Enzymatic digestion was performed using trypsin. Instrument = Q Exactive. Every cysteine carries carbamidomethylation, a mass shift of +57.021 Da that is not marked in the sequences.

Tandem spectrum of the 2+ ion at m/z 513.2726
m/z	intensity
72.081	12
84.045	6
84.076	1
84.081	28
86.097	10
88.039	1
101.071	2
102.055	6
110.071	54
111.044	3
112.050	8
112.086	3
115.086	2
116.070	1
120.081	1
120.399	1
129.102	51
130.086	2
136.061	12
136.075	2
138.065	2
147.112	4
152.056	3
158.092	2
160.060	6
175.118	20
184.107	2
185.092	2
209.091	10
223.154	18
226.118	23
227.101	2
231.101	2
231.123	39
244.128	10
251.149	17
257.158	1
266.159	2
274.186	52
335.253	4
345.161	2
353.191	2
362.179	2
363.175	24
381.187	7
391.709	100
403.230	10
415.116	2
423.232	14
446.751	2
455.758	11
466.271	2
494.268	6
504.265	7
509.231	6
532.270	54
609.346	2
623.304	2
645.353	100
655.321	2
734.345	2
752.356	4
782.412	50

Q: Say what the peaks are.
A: y1 +R 175.12, y2 +V 274.19, y3 +E 403.23, y4 +E 532.27, y5 +I 645.35, y6 +H 782.41, y6++ 391.71, y7++ +K 455.76, b2 +DK 244.13, b3 +H 381.19, b4 +I 494.27, b6 +EE 752.36, y1-NH3 158.09, y2-NH3 257.16, y7-H2O++ 446.75, b2-H2O 226.12, b2-NH3 227.10, b3-H2O 363.18, b6-H2O 734.35, a1 88.04, a3 353.19, a4 466.27, precursor-H2O++ 504.27, internal HI-CO 223.15, internal HI 251.15, internal KH 266.16, internal HIEE 509.23, imm(V) 72.08, imm(E-H2O) 84.05, imm(K-NH3) 84.08, imm(L/I) 86.10, imm(E) 102.06, imm(H) 110.07, imm(R-NH3) 112.09

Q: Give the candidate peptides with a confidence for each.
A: DKHIEEVR (confidence 99%)

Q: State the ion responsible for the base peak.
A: The peak at m/z 645.353 is the ion y5, which here means the last 5 residues (IEEVR), charge 1+.